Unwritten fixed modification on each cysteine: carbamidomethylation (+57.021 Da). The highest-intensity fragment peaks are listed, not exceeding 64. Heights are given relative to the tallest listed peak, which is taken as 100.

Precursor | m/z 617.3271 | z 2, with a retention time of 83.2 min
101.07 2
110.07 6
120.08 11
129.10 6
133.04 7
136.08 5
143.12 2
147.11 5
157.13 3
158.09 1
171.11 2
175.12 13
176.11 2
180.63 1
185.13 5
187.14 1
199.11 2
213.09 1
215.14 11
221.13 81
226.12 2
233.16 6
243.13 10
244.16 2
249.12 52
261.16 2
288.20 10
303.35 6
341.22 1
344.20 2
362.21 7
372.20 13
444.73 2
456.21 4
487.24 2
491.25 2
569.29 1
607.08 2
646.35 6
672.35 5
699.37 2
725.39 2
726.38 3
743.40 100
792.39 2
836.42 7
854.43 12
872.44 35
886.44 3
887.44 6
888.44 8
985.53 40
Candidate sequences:
1. TFIEPTQEIR (high, 90%)
Formula: C55H88N14O18 | Measured neutral mass: 1232.640 Da | Residues whose order the peaks leave open: T1-F2, T6-E8
Peak labels:
101.07 → immonium Q
120.08 → immonium F
158.09 → y1-NH3
171.11 → int. PT-CO
175.12 → y1
199.11 → int. PT
215.14 → int. IE-CO
221.13 → a2
233.16 → int. FI-CO
243.13 → int. IE
249.12 → b2
261.16 → int. FI
288.20 → y2
344.20 → b3-H2O
362.21 → b3
372.20 → y6++
456.21 → int. EPTQ
491.25 → b4
569.29 → int. PTQEI
646.35 → y5
725.39 → y6-H2O
726.38 → y6-NH3
743.40 → y6
854.43 → y7-H2O
872.44 → y7
985.53 → y8

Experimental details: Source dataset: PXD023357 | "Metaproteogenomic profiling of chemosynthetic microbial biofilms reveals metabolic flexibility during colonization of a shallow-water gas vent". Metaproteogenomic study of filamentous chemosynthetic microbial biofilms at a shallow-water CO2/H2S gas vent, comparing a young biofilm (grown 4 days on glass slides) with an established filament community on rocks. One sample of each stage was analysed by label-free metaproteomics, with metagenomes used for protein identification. Recorded for this sample: organism: microbial mat metagenome (Epsilon- and Gammaproteobacteria); material: filamentous microbial biofilm; setting: shallow-water marine gas vent, about 3 m depth; extract: total protein, Laemmli buffer and urea, in-gel trypsin digest; method: label-free nanoLC-MS/MS, C18, Q Exactive HF, data-dependent acquisition. Cleaved with trypsin.